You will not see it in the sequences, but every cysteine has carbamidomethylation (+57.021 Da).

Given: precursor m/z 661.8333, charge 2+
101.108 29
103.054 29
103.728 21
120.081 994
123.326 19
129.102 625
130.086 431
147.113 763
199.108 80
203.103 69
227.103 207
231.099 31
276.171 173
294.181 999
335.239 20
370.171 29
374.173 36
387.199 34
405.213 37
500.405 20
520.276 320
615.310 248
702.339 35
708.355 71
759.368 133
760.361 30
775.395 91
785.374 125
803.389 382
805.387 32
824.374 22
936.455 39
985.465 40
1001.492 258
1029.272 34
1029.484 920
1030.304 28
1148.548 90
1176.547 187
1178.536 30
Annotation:
294.181 → y2
120.081 → F immonium
1029.484 → b9
147.113 → y1
129.102 → y1-H2O
130.086 → y1-NH3
803.389 → b7
520.276 → y4
1001.492 → a9
615.310 → b5
227.103 → internal-PE
1176.547 → b10
276.171 → y2-H2O
785.374 → b7-H2O
775.395 → a7
199.108 → internal-TP
708.355 → y6
203.103 → a2
405.213 → y3-H2O
374.173 → internal-PEF
702.339 → b6
387.199 → b3
231.099 → b2
370.171 → b3-NH3
101.108 → K immonium
ID: TERLDSTPEFK, 99%
Modifications: none | Precursor error: +0.5 ppm | Explained intensity: 92% | Bond coverage: 7 of 10 | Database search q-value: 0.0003 | Protein: Peptidylprolyl isomerase CBF2 (cbf2, A0A1Q2RQU5) | Species: Helicobacter pylori | Neutral mass: 1321.652 Da

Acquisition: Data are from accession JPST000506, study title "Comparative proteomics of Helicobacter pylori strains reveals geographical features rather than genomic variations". Conditions of this sample: organism: Helicobacter pylori. Digestion enzyme: trypsin.